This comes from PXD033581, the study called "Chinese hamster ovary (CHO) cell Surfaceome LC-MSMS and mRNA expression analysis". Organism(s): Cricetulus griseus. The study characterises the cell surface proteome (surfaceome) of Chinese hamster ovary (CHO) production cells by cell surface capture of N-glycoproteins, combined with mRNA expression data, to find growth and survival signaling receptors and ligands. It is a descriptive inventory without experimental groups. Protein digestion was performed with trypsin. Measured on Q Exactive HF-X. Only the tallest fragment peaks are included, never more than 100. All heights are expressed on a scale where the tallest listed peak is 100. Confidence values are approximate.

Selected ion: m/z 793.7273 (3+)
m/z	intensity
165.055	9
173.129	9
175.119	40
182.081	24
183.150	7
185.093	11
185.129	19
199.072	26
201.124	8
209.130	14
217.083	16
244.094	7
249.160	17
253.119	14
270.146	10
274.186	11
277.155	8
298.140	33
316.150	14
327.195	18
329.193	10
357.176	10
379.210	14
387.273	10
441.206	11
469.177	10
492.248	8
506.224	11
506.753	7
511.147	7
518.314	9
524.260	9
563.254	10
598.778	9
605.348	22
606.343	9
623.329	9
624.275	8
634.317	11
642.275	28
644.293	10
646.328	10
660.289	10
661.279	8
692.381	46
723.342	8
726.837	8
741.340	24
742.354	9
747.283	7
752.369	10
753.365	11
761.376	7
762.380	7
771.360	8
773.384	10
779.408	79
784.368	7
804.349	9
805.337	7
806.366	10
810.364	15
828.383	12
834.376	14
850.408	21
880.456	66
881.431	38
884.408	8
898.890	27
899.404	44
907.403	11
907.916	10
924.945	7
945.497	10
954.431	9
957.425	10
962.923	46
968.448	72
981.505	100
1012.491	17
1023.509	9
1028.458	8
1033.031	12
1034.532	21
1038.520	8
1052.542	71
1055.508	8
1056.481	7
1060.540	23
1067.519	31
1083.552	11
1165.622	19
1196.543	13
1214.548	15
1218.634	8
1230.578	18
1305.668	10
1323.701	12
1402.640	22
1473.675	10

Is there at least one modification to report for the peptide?
Yes. To be listed: deamidation on N10.

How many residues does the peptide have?
24 residues in total.

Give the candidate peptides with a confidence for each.
ESVPSSGPTN[+0.9840]VSALATTSSSMLVR
Confidence in the match: probable, 95%

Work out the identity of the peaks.
175.119	y1
274.186	y2
387.273	y3
518.314	y4
605.348	y5
692.381	y6
779.408	y7
880.456	y8
981.505	y9
1052.542	y10
1165.622	y11
1323.701	y13
217.083	b2
316.150	b3
644.293	b7
741.340	b8
957.425	b10
1056.481	b11
1214.548	b13
762.380	y7-17
1034.532	y10-18
1218.634	y12-18
1305.668	y13-18
1023.509	y21-18^2
199.072	b2-18
298.140	b3-18
723.342	b8-18
1196.543	b13-18
185.093	PS internal
185.129	AL internal

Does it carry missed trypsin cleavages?
There are none.

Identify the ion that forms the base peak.
The ion y9 accounts for m/z 981.505: the last 9 residues (TTSSSMLVR), charge 1+.